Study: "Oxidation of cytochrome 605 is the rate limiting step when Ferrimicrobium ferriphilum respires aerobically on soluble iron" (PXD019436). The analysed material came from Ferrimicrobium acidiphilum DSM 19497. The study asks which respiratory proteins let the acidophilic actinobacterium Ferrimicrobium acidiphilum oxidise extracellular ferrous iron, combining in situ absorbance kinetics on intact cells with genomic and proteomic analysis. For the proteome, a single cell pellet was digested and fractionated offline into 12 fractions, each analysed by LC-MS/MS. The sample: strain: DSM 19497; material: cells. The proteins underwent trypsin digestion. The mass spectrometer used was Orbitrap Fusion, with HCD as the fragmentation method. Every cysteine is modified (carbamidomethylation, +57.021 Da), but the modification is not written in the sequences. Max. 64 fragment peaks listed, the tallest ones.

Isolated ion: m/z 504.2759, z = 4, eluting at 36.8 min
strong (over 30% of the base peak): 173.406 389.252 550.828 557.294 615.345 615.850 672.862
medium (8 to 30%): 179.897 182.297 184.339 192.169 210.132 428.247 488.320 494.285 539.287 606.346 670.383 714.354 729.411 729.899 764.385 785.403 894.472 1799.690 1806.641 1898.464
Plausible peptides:
#1 KAVEELDQ[Deamidated]LERDVVTLR (0.99)
PTMs: deamidation on Q8
Molecular formula: C86H148N24O31
Matched intensity: 74%
Protein match: RNA polymerase sigma factor SigA (sigA, A0A0D8FTL8)
Observed mass: 2013.074 Da
Residues whose order the peaks leave open: K1-E4, E10-D12, T15-R17
Explained peaks: 672.86 is y11++, 557.29 is b5, 550.83 is y9++, 615.85 is y10++ iso1, 615.35 is y10++, 389.25 is y3, 494.29 is y8++, 714.35 is b12++, 488.32 is y4, 785.40 is b7, 539.29 is b5-H2O, 606.35 is y10-H2O++, 428.25 is b4, 729.41 is y12++, 670.38 is b6